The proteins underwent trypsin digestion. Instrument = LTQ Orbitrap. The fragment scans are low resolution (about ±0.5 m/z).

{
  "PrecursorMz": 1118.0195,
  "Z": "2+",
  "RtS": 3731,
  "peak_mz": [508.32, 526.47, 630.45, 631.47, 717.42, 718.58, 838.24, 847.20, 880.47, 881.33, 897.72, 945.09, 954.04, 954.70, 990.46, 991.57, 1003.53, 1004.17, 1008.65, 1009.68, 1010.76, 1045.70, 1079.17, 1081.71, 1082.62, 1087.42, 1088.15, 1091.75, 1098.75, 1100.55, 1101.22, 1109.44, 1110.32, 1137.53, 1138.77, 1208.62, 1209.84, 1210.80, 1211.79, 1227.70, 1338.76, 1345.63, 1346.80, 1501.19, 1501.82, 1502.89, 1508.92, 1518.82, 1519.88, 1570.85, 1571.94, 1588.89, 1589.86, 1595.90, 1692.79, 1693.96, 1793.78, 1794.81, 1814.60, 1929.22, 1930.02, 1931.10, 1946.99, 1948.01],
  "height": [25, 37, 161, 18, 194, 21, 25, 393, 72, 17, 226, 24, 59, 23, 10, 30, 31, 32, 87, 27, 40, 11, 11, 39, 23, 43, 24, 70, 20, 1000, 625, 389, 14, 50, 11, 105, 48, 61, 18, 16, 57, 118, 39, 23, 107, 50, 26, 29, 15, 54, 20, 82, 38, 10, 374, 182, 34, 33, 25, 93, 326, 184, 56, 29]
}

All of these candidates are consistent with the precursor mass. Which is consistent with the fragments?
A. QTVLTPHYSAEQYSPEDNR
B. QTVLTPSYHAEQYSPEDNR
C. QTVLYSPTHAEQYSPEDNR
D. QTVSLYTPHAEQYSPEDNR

QTVLTPSYHAEQYSPEDNR (B).

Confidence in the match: very strong, 99%
Fragment annotation: 847.20 y14²⁺, 1109.44 precursor-H2O²⁺, 1692.79 y14, 1930.02 b17-NH3, 897.72 y15²⁺, 717.42 y6, 1931.10 b17-NH3 13C, 1693.96 y14 13C, 630.45 y5, 1345.63 y11, 1501.82 b13-NH3, 1208.62 y10, 1008.65 y8, 1588.89 b14-NH3, 880.47 y7, 1210.80 b11-NH3, 954.04 y16²⁺, 1338.76 b12-NH3, 1946.99 b17, 1137.53 y9, 1502.89 b13-NH3 13C, 1346.80 y11 13C, 1081.71 b10-NH3, 1589.86 b14-NH3 13C, 526.47 b5-NH3, 1793.78 y15, 1794.81 y15 13C, 1003.53 y17²⁺, 991.57 y8-NH3, 1518.82 b13, 1948.01 b17 13C, 945.09 y16-H2O²⁺, 1082.62 b10-NH3 13C, 718.58 y6 13C, 1098.75 b10, 631.47 y5 13C, 1211.79 b11-NH3 13C, 881.33 y7 13C, 1227.70 b11, 1519.88 b13 13C